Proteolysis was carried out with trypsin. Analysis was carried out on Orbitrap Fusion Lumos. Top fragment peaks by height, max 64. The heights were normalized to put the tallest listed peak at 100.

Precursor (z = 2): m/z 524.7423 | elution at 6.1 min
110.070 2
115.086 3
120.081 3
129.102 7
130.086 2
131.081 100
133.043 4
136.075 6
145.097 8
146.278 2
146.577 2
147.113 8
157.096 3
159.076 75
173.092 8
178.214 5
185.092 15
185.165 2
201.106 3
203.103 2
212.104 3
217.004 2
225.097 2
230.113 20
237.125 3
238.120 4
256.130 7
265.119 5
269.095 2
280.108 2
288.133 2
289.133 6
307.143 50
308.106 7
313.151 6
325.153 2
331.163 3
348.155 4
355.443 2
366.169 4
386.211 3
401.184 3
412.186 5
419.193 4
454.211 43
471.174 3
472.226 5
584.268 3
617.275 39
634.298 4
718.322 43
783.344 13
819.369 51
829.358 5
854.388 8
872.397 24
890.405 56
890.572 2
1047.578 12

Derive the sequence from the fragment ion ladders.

Precursor: m/z 524.7423; charge: 2+; neutral mass: 1047.470 Da.

The y series goes from the C-terminus, and its starting value is water plus a proton (19.018):
y1 147.113: +128.095 = K
y2 307.143: +160.030 = C(+57.02)
y3 454.211: +147.068 = F
y4 617.275: +163.064 = Y
y5 718.322: +101.047 = T
y6 819.369: +101.047 = T
y7 890.405: +71.036 = A
The gap from the last y ion to the whole peptide (MH+) is 158.07, which corresponds to possibly A + S, or G + T (order not shown)

b series, reading in from the N-terminus, initial value a proton (1.007):
b2 159.076: +158.069 = possibly A + S, or G + T (order not shown)
b3 230.113: +71.037 = A
b4 331.163: +101.050 = T

What the steps support is <gap 158.069>ATTYFC(+57.02)K; they leave the rest open.

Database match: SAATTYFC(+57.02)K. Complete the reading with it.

SA weighs 158.069, for the gap of 158.069.
The whole peptide comes to 1047.470 Da, against 1047.470 measured.

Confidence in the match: 99%
Assignments:
imm F	120.08
y1-H2O+	129.10
y1-NH3+	130.09
a2+	131.08
imm C(cam)	133.04
imm Y	136.08
internal AT-CO	145.10
y1+	147.11
b2+	159.08
internal AT	173.09
internal TT-H2O	185.09
internal TT	203.10
b3-H2O+	212.10
b3+	230.11
internal TY-CO	237.13
internal TY	265.12
y2-H2O+	289.13
y2+	307.14
internal FC(+57.02)	308.11
b4-H2O+	313.15
b4+	331.16
y6-H2O++	401.18
internal TYF	412.19
y3+	454.21
y4+	617.28
y5+	718.32
y6+	819.37
y7-H2O+	872.40
y7+	890.41